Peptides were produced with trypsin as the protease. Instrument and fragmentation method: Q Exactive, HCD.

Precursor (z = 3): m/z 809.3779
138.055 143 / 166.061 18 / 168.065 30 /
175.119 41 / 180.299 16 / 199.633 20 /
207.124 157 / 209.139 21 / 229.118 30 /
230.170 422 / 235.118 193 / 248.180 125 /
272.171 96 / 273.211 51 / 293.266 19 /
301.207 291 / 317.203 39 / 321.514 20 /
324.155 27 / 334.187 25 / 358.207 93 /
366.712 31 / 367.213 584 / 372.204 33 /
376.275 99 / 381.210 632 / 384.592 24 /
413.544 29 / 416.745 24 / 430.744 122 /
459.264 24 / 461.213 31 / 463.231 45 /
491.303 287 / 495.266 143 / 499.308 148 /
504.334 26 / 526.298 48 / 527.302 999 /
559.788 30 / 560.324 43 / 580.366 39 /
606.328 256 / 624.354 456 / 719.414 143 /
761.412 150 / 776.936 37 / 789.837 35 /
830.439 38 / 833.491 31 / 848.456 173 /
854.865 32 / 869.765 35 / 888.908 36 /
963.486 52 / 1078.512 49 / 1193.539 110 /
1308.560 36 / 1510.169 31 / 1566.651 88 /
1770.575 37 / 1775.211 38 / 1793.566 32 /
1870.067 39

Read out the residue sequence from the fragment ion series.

Converting the precursor at m/z 809.3779 (3+) to neutral mass gives 2425.112 Da.

y series read C-terminus first; origin at water plus a proton (19.018):
y1 376.275: +357.257 = K(+229.16)
y2 491.303: +115.028 = possibly D
y3 606.328: +115.025 = D
y4 719.414: +113.086 = L/I
y5 848.456: +129.042 = E
y6 963.486: +115.030 = D
y7 1078.512: +115.026 = D
y8 1193.539: +115.027 = D
y9 1308.560: +115.021 = D
y11 1566.651: +258.091 = possibly E + E
Delta (MH+ - last y): 859.47 = a stretch of undetermined residues

b ions: N-terminus first, starting mass one proton (1.007):
b1 301.207: +300.200 = A with the terminal +229.16
b3 527.302: +226.095 = a mass that would fit E + P
b4 624.354: +97.052 = P
b5 761.412: +137.058 = H

Given the precursor mass, the b ion at 761.412 and the y ion at 1566.651 break bonds that are 99.06 apart: V

Sequence with mass gaps: (+229.16)-A[226.095]PHV[258.091]DDDDELD[115.028]K(+229.16). Leu and Ile weigh the same, so both are written L.

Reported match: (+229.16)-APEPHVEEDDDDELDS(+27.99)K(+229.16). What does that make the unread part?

Gap 226.095 -> PE (226.095)
Gap 258.091 -> EE (258.085)
Gap 115.028 -> S(+27.99) (115.027)
The whole peptide comes to 2425.117 Da, against 2425.112 measured.

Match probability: 0.90
Assignments: 527.30 is b3+; 381.21 is b5++; 624.35 is b4+; 230.17 is whole tag; 301.21 is b1+; 491.30 is y2+; 606.33 is y3+; 235.12 is internal-PH; 848.46 is y5+; 207.12 is internal-PH-CO; 761.41 is b5+; 499.31 is a3+; 719.41 is y4+; 495.27 is b7++; 430.74 is b6++; 1193.54 is y8+; 376.28 is y1+; 1566.65 is y11+; 963.49 is y6+; 273.21 is a1+; 1078.51 is y7+; 463.23 is internal-EPHV; 830.44 is y5-H2O+; 1308.56 is y9+; 789.84 is b12++; 372.20 is b5-H2O++; 461.21 is internal-PEPH; 559.79 is b8++; 229.12 is internal-VE; 324.16 is internal-PEP; 334.19 is internal-PHV